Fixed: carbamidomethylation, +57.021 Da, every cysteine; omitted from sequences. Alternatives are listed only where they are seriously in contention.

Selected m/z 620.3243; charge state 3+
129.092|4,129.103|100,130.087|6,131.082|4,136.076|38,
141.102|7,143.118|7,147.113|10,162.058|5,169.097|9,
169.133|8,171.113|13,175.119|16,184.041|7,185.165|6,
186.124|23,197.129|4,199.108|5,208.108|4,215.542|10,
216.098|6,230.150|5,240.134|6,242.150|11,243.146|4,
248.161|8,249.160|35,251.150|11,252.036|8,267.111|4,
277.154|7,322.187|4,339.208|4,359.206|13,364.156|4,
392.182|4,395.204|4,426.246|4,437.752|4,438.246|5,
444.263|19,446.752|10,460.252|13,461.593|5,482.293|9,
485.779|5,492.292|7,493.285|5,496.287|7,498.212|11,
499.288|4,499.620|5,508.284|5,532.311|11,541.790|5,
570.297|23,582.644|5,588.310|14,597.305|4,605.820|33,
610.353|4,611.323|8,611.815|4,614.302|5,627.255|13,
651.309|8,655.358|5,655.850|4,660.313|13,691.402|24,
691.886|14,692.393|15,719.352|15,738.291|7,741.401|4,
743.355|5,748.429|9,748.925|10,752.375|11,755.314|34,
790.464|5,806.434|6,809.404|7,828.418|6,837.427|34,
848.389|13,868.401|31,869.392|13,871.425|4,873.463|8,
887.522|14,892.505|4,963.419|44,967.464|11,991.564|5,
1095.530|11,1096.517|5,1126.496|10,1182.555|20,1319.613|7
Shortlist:
  GKGIALHSQVIQEYCR: confident, 99%
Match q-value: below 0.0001; Source protein: Proton gradient regulation (PGR5, D7G229); Measured neutral mass: 1857.951 Da
Fragment assignments: [(136.076, "imm(Y)"), (169.097, "b2-NH3"), (175.119, "y1"), (186.124, "b2"), (242.150, "internal GIA"), (243.146, "b3"), (322.187, "internal ALH"), (339.208, "b7(2+)"), (437.752, "b9-H2O(2+)"), (438.246, "b9-NH3(2+)"), (446.752, "b9(2+)"), (496.287, "b10(2+)"), (498.212, "y3"), (627.255, "y4"), (651.309, "y10-H2O(2+)"), (660.313, "y10(2+)"), (738.291, "y5-NH3"), (752.375, "y12(2+)"), (755.314, "y5"), (828.418, "y14-H2O(2+)"), (837.427, "y14(2+)"), (868.401, "y6"), (892.505, "b9"), (967.464, "y7"), (991.564, "b10"), (1095.530, "y8"), (1182.555, "y9"), (1319.613, "y10")]

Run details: Sampled organism(s): Ectocarpus siliculosus. Conditions of this sample: strain: Ec32; material: histones from isolated nuclei; extract: acid-extracted histones, SDS-PAGE gel band, protease digest. The protein sample was treated with trypsin for digestion. Instrument: Q Exactive HF-X (fragmentation by HCD).